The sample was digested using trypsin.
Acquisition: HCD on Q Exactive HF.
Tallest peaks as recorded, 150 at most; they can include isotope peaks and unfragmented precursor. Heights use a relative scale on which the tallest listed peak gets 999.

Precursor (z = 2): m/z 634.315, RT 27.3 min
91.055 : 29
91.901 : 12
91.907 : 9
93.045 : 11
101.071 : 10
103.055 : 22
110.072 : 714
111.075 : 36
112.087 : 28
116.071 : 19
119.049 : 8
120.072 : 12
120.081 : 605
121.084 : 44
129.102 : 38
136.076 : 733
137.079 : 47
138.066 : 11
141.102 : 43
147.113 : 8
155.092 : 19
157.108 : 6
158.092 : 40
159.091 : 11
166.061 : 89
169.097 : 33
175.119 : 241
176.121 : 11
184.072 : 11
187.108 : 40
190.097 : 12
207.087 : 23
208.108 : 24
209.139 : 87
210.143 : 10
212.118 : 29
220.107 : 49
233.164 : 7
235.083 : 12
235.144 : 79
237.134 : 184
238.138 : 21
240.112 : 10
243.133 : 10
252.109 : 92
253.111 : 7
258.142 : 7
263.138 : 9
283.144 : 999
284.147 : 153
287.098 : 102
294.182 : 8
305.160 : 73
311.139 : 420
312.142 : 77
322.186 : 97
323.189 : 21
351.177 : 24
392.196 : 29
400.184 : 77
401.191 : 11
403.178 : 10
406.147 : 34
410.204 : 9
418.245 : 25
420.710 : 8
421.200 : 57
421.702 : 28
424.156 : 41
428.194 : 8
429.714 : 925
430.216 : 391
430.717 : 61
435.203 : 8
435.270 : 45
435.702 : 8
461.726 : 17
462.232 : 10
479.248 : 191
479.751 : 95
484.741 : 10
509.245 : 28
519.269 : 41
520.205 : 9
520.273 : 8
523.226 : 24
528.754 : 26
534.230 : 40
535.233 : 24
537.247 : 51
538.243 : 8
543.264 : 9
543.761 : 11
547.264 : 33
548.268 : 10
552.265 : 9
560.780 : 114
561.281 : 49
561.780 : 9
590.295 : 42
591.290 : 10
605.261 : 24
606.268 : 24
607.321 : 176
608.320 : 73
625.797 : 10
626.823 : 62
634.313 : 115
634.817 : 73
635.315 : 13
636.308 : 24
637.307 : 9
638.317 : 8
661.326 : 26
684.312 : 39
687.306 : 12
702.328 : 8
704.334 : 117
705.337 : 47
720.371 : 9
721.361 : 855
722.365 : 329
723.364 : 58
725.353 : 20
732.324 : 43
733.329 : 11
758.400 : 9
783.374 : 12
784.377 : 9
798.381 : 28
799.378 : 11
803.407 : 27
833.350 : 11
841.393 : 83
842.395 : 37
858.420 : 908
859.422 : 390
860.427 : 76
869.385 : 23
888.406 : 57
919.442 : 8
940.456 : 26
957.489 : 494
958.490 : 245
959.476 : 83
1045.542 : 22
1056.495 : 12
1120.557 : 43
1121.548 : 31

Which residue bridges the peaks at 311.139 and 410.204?
Observed 99.065, residue mass 99.068, matched to valine (V).

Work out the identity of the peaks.
175.119,y_1
322.186,y_2
435.270,y_3
607.321,y_4
721.361,y_5
858.420,y_6
429.714,y_6²⁺
957.489,y_7
479.248,y_7²⁺
1120.557,y_8
560.780,y_8²⁺
311.139,b_2
410.204,b_3
547.264,b_4
833.350,b_6
157.108,y_1-H2O
158.092,y_1-NH3
305.160,y_2-NH3
418.245,y_3-NH3
590.295,y_4-NH3
704.334,y_5-NH3
841.393,y_6-NH3
420.710,y_6-H2O²⁺
421.200,y_6-NH3²⁺
940.456,y_7-NH3
552.265,y_8-NH3²⁺
392.196,b_3-H2O
283.144,a_2
519.269,a_4
625.797,precursor-NH3²⁺
634.313,precursor²⁺
209.139,internal VH-CO
235.144,internal YV-CO
237.134,internal VH
252.109,internal HN
263.138,internal YV
287.098,internal ND[+57.0215]
351.177,internal VHN
400.184,internal ND[+57.0215]I
424.156,internal HND[+57.0215]
523.226,internal VHND[+57.0215]
110.072,imm H
112.087,imm R-NH3
120.081,imm F
136.076,imm Y
111.075,imm H+i
121.084,imm F+i
137.079,imm Y+i
176.121,y_1+i
210.143,internal VH-CO+i
238.138,internal VH+i
253.111,internal HN+i
284.147,a_2+i
312.142,b_2+i
323.189,y_2+i
401.191,internal ND[+57.0215]I+i
421.702,y_6-NH3²⁺+i
430.216,y_6²⁺+i
430.717,y_6²⁺+2i
479.751,y_7²⁺+i
520.273,a_4+i
548.268,b_4+i
561.281,y_8²⁺+i
561.780,y_8²⁺+2i
608.320,y_4+i
634.817,precursor²⁺+i
635.315,precursor²⁺+2i
705.337,y_5-NH3+i
722.365,y_5+i
723.364,y_5+2i
842.395,y_6-NH3+i
859.422,y_6+i
860.427,y_6+2i
958.490,y_7+i

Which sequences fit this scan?
FYVHND[+57.0215]IFR [90%]